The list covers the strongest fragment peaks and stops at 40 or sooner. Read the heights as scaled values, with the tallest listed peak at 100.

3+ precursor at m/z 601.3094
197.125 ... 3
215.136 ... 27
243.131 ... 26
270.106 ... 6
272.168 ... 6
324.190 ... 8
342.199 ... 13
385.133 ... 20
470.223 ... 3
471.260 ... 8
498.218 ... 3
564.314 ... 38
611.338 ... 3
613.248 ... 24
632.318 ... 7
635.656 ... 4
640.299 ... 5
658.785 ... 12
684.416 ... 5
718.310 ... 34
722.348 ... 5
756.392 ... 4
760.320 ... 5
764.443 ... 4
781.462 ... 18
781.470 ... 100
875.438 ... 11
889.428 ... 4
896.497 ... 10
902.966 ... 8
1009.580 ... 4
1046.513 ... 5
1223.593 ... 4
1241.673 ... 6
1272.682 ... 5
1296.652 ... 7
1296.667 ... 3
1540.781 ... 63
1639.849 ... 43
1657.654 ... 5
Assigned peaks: 1046.513 (y10) | 1272.682 (y12 +LI) | 1540.781 (b15)
Sequence: ESEAILIINGGENSLDK
Probability correct: 60%
Competing matches: none close
Observed mass: 1800.906 Da

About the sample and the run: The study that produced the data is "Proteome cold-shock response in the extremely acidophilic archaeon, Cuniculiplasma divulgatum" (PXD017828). organism=Cuniculiplasma divulgatum. The study asks how the acidophilic archaeon Cuniculiplasma divulgatum responds to a short cold shock. Triplicate exponential cultures grown at 37 °C were split; one half was placed at 0 °C for 3 h while the other half stayed at 37 °C, and intracellular proteomes were compared by label-free quantification. Conditions of this sample: strain: S5 (JCM 30642T); material: cells; medium: modified DSMZ medium 88. Digestion protease: trypsin.